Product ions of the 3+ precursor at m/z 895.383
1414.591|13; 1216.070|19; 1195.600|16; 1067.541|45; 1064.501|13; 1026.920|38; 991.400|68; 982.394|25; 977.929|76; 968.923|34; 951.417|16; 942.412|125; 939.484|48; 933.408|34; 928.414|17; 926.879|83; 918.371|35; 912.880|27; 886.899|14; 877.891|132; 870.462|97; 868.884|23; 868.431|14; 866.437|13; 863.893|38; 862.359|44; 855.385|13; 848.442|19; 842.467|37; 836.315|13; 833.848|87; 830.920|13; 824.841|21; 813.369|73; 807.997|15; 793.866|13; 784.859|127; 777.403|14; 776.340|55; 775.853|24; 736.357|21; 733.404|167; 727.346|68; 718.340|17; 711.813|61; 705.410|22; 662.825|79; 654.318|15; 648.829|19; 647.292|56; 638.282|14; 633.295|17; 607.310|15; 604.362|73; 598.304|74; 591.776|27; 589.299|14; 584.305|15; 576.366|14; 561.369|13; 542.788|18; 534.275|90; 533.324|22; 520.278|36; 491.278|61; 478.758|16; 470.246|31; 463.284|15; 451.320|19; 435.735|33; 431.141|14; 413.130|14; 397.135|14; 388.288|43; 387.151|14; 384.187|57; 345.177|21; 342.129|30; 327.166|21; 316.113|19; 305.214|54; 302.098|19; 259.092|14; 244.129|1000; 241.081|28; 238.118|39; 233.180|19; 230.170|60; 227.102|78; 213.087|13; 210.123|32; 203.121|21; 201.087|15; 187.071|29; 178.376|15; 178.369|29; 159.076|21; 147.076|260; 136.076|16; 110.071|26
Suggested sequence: [TMTpro]-GELEHS[Phospho]QQEEDGEEAMVGTPQ
Estimated confidence: near certain
Modified residues: a TMTpro tag on the N-terminus and phosphorylation on S6 | Chemical formula: C100[13C]7H168N27[15N]2O47PS | Calculated monoisotopic mass: 2683.1281 Da | Share of listed intensity explained: 79% | Backbone bonds with an ion: 15 of 20 | Species: Mus musculus | Observed mass: 2683.127 Da | Cleavage: one end was not made by the enzyme | Order taken from the database: G1-E2, S6-Q8, M16-G18
Peak labels: [(147.076, "y1"), (244.129, "y2"), (345.177, "y3"), (491.278, "b2"), (604.362, "b3"), (733.404, "b4"), (870.462, "b5"), (435.735, "b5++"), (647.292, "b8++"), (711.813, "b9++"), (776.340, "b10++"), (833.848, "b11++"), (862.359, "b12++"), (926.879, "b13++"), (991.400, "b14++"), (1026.920, "b15++"), (227.102, "y2-NH3"), (327.166, "y3-H2O"), (384.187, "y4-H2O"), (939.484, "b6-H3PO4"), (470.246, "b6-H3PO4++"), (1067.541, "b7-H3PO4"), (534.275, "b7-H3PO4++"), (1195.600, "b8-H3PO4"), (598.304, "b8-H3PO4++"), (638.282, "b8-H2O++"), (662.825, "b9-H3PO4++"), (727.346, "b10-H3PO4++"), (784.859, "b11-H3PO4++"), (824.841, "b11-H2O++"), (813.369, "b12-H3PO4++"), (877.891, "b13-H3PO4++"), (918.371, "b13-NH3++"), (942.412, "b14-H3PO4++"), (982.394, "b14-H2O++"), (977.929, "b15-H3PO4++"), (463.284, "a2"), (576.366, "a3"), (705.410, "a4"), (842.467, "a5"), (159.076, "int(GT)"), (187.071, "int(GE)"), (201.087, "int(EA)"), (241.081, "int(EE-H2O)"), (259.092, "int(EE)"), (302.098, "int(EDG)"), (316.113, "int(GEE)"), (387.151, "int(QEE)"), (431.141, "int(EEDG)"), (110.071, "Imm-H"), (305.214, "tag ion")]

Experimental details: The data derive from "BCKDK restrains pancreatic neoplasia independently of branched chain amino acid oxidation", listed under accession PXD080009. Species: Mus musculus. Mouse pancreas tissue from a KRAS G12D PanIN model was analysed to study the role of BCKDK and BCKDH complex loss in pancreatic neoplasia. Phosphopeptides were enriched and quantified with TMT 16-plex labelling. Recorded for this sample: material: pancreas tissue; extract: phosphopeptide enrichment (Fe-NTA). Proteins were digested with trypsin. The measurements used Orbitrap Fusion Lumos as the mass spectrometer and HCD for fragmentation.